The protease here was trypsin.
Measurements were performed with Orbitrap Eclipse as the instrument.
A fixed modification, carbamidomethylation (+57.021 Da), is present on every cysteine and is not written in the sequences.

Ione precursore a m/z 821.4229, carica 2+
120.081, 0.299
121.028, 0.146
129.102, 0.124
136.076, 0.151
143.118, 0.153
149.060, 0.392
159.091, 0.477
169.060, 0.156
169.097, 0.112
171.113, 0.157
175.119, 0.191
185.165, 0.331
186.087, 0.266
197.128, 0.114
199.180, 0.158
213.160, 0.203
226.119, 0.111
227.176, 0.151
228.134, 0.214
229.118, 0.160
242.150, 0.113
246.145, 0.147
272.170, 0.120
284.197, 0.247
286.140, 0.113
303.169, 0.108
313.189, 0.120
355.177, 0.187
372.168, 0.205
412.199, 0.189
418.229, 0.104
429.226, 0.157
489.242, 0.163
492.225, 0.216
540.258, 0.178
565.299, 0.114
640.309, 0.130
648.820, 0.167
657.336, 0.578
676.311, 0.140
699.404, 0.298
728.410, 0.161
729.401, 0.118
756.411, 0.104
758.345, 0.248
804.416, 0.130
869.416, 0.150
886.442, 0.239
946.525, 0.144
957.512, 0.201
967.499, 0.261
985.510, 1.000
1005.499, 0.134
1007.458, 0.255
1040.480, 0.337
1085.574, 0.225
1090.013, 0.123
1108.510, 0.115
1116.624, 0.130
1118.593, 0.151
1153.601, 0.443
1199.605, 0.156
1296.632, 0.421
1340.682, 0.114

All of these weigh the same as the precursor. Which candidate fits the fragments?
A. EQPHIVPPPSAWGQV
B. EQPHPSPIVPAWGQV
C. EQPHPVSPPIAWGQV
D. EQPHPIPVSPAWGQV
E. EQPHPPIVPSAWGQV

Answer: B

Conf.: 99%
Ions assigned:
b9 985.510
y6 657.336
W immonium 159.091
b11 1153.601
b9-H2O 967.499
b8 886.442
b4 492.225
y2-H2O 228.134
internal WGQ 372.168
a9 957.512
internal PAWG 412.199
internal PAW 355.177
internal PAWGQ 540.258
y4 489.242
y2-NH3 229.118
b8-NH3 869.416
y2 246.145
b6 676.311
y6-NH3 640.309
y3-NH3 286.140
y3 303.169
y7 756.411